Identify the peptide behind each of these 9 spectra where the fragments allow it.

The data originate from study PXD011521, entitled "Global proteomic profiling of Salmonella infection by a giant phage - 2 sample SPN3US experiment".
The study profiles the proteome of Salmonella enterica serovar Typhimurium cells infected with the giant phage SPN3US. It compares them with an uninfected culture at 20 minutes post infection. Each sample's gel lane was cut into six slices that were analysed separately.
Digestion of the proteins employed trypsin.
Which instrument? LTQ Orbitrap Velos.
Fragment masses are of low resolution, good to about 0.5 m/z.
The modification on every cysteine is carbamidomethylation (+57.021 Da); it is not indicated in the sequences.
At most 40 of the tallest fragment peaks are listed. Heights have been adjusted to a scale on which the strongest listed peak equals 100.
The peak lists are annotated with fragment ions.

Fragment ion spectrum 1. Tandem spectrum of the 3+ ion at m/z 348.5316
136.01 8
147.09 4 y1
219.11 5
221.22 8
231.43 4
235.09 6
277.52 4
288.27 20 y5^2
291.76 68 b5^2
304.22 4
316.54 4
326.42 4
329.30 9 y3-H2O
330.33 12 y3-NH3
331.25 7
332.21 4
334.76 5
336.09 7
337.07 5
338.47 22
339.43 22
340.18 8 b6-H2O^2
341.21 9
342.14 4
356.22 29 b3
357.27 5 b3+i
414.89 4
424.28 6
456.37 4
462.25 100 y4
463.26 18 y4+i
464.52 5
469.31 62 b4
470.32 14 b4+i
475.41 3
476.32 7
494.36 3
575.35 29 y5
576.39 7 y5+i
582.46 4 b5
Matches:
1) RAQILDEAK (0.98)
PTMs: none; Formula: C44H78N14O15; Calculated monoisotopic mass: 1042.5771 Da; Share of listed intensity explained: 70%; Cleavages seen: 4 of 8; Measured neutral mass: 1042.573 Da

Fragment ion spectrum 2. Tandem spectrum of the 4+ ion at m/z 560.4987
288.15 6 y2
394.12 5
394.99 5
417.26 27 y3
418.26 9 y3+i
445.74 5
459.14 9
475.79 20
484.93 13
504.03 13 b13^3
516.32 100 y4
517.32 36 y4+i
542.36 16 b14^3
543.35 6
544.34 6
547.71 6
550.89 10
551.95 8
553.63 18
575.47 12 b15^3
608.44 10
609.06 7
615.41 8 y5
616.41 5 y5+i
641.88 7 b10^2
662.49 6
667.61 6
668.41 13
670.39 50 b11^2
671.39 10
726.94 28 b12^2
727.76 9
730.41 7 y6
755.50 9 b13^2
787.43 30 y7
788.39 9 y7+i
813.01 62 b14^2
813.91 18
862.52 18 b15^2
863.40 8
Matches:
1) M[Oxidation]HVHDENNECGIGDVVEIR (0.90)
PTMs: oxidation on M1; Formula: C90H143N29O34S2; Calculated monoisotopic mass: 2237.9794 Da; Share of listed intensity explained: 70%; Cleavages seen: 8 of 18; Measured neutral mass: 2237.966 Da

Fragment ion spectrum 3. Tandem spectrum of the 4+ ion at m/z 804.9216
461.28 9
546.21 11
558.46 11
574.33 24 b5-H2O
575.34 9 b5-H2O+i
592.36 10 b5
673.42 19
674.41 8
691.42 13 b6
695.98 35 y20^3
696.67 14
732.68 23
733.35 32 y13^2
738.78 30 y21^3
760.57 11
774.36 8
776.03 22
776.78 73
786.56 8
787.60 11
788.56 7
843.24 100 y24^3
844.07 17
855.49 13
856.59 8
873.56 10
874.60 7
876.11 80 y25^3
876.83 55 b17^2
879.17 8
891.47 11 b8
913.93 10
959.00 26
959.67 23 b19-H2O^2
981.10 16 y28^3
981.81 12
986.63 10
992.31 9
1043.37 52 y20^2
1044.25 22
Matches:
1) EFSDIVSLLQPVAGAHSAIAHFLQVPNAER (0.90)
PTMs: none; Formula: C145H226N40O43; Calculated monoisotopic mass: 3215.6727 Da; Share of listed intensity explained: 56%; Cleavages seen: 7 of 29; Measured neutral mass: 3215.657 Da

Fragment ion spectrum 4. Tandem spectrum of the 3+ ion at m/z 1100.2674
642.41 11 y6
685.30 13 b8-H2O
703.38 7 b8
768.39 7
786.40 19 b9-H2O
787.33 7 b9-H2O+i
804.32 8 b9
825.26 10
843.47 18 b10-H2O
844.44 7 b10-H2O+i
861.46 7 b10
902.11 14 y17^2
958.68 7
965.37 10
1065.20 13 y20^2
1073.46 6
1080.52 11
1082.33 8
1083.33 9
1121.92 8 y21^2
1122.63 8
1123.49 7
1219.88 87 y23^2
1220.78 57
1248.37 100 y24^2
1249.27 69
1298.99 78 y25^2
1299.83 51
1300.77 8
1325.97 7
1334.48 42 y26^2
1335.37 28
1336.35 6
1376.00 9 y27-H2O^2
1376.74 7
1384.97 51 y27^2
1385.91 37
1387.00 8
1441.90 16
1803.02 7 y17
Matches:
1) MGSAALTATGPVLNVLPLAVNLHATEDLPTLAK (0.90)
PTMs: none; Formula: C147H248N38O45S; Calculated monoisotopic mass: 3297.8006 Da; Share of listed intensity explained: 57%; Cleavages seen: 9 of 32; Measured neutral mass: 3297.780 Da

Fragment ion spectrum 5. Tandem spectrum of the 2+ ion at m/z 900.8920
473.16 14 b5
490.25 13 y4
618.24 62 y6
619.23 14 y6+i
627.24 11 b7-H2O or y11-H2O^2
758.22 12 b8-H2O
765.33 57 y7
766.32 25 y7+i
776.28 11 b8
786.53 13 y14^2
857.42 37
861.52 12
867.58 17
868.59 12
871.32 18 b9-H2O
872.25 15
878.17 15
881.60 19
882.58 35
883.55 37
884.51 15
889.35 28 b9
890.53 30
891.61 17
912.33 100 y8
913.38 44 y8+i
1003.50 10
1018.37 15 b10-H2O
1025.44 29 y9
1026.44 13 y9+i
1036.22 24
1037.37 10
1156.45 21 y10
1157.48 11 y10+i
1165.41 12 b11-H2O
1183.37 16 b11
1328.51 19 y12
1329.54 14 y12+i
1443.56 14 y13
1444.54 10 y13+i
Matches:
1) TGAQDGDMIFFGADNNK (0.99)
PTMs: none; Formula: C76H113N21O28S; Calculated monoisotopic mass: 1799.7785 Da; Share of listed intensity explained: 66%; Cleavages seen: 9 of 16; Measured neutral mass: 1799.769 Da

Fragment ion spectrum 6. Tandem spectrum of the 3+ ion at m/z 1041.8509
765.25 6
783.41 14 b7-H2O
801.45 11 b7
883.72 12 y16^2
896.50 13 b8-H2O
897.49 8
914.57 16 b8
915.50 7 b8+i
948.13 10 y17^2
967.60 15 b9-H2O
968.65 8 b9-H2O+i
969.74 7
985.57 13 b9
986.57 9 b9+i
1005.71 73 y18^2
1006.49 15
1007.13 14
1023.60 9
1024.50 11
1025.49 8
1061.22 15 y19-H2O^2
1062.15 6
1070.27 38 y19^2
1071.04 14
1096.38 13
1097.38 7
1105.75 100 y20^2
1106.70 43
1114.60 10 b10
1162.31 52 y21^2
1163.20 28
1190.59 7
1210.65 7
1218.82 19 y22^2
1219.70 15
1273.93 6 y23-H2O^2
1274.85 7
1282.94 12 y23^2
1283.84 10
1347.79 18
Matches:
1) SETIEQLIAEDETLDANELGEILHAIEK (0.90)
PTMs: none; Formula: C134H219N33O52; Calculated monoisotopic mass: 3122.5507 Da; Share of listed intensity explained: 64%; Cleavages seen: 8 of 27; Measured neutral mass: 3122.531 Da

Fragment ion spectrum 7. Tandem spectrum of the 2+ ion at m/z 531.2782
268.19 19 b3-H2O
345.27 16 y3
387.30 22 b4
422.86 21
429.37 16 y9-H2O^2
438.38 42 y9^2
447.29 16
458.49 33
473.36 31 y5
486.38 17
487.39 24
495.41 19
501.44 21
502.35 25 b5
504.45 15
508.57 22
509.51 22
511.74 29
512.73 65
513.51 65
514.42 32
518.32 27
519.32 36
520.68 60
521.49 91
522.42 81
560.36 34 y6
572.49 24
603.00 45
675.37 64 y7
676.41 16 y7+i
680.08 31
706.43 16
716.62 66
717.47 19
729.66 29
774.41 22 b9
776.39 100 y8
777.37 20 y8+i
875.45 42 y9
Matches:
1) VSVTDSGAGLR (0.99)
PTMs: none; Formula: C43H76N14O17; Calculated monoisotopic mass: 1060.5513 Da; Share of listed intensity explained: 34%; Cleavages seen: 7 of 10; Measured neutral mass: 1060.542 Da

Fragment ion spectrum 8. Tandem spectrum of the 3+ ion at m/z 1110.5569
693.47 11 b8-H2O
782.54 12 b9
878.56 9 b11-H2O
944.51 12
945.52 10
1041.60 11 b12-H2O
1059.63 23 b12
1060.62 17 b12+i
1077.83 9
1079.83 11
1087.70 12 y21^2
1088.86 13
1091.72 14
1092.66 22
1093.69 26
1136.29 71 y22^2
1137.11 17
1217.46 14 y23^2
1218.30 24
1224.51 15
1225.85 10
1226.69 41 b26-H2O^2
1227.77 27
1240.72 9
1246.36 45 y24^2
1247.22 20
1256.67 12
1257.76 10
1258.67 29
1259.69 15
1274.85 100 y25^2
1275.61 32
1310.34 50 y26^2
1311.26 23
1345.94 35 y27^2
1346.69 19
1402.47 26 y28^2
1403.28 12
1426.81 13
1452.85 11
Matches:
1) ASLGVVIAAGGYPGSYSTGDEIHGLPLEEVADGK (0.60)
Measured neutral mass: 3328.649 Da

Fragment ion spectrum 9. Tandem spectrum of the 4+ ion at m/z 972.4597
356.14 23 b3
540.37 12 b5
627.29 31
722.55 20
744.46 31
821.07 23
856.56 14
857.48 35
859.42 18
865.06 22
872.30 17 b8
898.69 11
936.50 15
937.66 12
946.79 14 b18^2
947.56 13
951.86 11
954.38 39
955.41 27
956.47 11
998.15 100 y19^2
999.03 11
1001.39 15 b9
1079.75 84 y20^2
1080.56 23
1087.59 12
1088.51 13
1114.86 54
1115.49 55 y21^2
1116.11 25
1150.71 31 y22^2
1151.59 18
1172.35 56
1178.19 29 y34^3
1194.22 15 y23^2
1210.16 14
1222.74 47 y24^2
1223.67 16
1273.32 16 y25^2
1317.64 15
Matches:
1) NQLPSNFAELNNTGSAAYPAGASTAAGFLSHFVENYR (0.90)
PTMs: none; Formula: C172H252N48O56; Calculated monoisotopic mass: 3885.8347 Da; Share of listed intensity explained: 44%; Cleavages seen: 11 of 36; Measured neutral mass: 3885.810 Da